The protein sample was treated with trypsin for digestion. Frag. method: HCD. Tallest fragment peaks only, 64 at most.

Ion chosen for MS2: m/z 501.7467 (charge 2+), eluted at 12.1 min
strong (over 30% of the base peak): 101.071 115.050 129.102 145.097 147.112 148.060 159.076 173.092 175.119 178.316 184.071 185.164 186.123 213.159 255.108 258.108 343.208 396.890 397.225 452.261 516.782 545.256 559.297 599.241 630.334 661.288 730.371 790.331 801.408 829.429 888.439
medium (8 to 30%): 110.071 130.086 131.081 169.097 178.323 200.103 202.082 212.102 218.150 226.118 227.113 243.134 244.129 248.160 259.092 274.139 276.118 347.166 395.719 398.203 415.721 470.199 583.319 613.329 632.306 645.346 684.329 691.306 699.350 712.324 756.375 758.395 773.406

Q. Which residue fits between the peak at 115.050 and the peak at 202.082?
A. Gap: 87.032 | Match: serine (S) | Residue mass: 87.032

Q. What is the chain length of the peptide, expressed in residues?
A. 10 residues long.

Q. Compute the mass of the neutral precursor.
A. 1001.479 Da = 2 × (m/z − 1.00728).

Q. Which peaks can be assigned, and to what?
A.
730.371: y7
545.256: y5
115.050: b1
184.071: b2-H2O
255.108: b3-H2O
258.108: y2-H2O
888.439: y9
801.408: y8
101.071: imm(Q)
148.060: y1
398.203: PATQ internal
202.082: b2
259.092: y2-NH3
276.118: y2

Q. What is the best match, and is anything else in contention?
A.
1. (carb)-ASAGKPATQE, 90%

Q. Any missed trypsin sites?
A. Count: 0.